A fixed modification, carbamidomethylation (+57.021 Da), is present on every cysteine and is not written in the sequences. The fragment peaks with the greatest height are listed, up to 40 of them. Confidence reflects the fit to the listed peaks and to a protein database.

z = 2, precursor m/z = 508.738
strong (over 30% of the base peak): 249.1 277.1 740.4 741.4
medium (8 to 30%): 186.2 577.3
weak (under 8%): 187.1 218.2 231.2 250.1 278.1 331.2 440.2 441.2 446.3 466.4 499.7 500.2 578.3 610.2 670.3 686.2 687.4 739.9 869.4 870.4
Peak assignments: 218.2 = y2; 331.2 = y3; 446.3 = y4; 577.3 = y5; 740.4 = y6; 869.4 = y7; 277.1 = b2; 440.2 = b3; 686.2 = b5; 870.4 = b7; 249.1 = a2; 499.7 = prec-H2O++; 441.2 = b3 M+1; 578.3 = y5 M+1; 687.4 = b5 M+1; 741.4 = y6 M+1
Putative peptide: FEYMDIAK (prob. 0.99)
Chemical formula: C47H69N9O14S; Theoretical neutral mass: 1015.4685 Da; Source protein: NAD-dependent epimerase/dehydratase domain-containing protein (AB1Y20_016626, A0AB34ID10); Taxon: Prymnesium parvum; Order not fixed by the main ion series: none

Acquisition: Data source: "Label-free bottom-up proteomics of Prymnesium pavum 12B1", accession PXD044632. Sample source (organism): Prymnesium parvum. Sample conditions: strain: 12B1; material: lyophilized cell pellet; extract: tryptic peptides (urea/SDS lysate). The peptides result from digestion with trypsin. Instrument and fragmentation method: Orbitrap Fusion, CID. The fragment scans are low resolution (about ±0.5 m/z).